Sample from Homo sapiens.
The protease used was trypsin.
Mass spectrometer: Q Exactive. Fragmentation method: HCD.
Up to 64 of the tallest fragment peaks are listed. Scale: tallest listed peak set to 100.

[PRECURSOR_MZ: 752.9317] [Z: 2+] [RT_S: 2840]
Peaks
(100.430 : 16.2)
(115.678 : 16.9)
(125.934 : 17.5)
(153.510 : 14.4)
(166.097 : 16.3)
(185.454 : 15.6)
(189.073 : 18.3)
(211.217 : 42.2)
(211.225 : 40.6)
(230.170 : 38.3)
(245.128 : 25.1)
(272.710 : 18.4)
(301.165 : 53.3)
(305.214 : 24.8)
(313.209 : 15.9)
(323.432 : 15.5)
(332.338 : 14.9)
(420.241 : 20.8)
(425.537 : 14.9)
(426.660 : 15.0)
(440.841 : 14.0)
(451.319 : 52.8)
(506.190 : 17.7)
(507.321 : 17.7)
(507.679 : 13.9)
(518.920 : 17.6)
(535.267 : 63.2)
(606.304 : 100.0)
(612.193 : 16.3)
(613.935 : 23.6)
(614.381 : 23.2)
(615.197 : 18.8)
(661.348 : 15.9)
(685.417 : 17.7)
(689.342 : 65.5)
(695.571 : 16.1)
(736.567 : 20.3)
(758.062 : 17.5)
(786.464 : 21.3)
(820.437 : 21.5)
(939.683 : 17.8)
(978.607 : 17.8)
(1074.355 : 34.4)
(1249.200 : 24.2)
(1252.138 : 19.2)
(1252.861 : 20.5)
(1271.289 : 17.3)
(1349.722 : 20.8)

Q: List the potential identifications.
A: (+304.21)-DDAITAYK(+304.21) - high, 99%

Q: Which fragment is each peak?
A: 451.319 is y1, 614.381 is y2, 685.417 is y3, 786.464 is y4, 420.241 is b1, 535.267 is b2, 606.304 is b3, 820.437 is b5, 305.214 is cleaved tag

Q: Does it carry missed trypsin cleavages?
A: No.

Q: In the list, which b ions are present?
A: b1, b2, b3 and b5.

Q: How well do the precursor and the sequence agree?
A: Calculation gives m/z 752.9288, hence an error of +3.9 ppm.

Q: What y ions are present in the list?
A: y1, y2, y3 and y4.